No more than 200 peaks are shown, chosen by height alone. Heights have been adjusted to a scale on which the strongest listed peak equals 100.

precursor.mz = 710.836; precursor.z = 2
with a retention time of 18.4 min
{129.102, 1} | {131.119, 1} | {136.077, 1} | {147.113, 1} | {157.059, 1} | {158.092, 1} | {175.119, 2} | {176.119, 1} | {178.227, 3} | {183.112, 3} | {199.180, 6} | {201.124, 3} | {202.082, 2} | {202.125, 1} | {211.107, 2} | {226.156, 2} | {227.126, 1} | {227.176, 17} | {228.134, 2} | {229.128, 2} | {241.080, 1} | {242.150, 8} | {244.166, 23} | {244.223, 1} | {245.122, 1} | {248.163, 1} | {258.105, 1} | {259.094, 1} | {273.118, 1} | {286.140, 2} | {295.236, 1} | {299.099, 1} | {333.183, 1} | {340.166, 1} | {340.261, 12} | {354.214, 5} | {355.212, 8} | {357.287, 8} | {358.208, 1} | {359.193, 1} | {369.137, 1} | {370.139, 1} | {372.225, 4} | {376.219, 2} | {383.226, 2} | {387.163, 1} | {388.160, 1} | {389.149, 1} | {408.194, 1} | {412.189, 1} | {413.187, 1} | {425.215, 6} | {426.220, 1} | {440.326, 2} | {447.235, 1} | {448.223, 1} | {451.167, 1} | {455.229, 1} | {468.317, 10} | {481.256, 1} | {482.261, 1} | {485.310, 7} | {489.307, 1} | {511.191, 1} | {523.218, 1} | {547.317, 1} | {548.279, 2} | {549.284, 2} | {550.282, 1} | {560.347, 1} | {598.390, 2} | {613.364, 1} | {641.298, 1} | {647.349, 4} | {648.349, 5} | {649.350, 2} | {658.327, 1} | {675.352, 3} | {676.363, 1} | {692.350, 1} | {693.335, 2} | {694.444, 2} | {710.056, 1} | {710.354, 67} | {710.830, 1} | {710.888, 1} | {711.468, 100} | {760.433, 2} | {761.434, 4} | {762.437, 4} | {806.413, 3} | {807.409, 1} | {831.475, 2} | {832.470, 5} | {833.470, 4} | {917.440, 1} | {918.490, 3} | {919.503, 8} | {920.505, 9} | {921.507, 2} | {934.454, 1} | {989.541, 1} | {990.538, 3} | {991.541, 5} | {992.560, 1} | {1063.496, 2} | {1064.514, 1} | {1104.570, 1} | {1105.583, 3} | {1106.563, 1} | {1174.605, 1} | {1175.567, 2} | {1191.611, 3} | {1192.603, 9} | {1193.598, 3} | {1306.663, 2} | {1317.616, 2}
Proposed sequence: EVEEQMDAIQTK
P(correct): 0.90
Elemental formula: C58H97N15O24S | Theoretical neutral mass: 1419.6552 Da | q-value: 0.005 | From protein: Tubulin beta chain (TUBB1, Q84TG9) | Protein positions: 325-336 | Order not fixed by the main ion series: E1-E3, M6-D7
Peak assignments: y1 147.113, y2 248.163, y3 376.219, y4 489.307, y5 560.347, y7 806.413, y8 934.454, y9 1063.496, y1-H2O 129.102, y3-H2O 358.208, y3-NH3 359.193, y8-NH3 917.440, b2-H2O 211.107, a2 201.124, a2 M+1 202.125
Probably co-isolated: INSNASAIVTNSAR, 2+, precursor 709.37. Ions: y1 175.119, b2 228.134, y4 447.235, y5 548.279, y6 647.349, y7 760.433, y8 831.475, y10 989.541

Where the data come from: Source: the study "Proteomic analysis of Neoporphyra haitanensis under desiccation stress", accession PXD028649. Biological source: Pyropia haitanensis. Sample details: material: thalli; treatment: desiccation to 5% relative water content. Protein cleavage by trypsin. The fragmentation method was HCD, and the measurements were made on Orbitrap Fusion Lumos.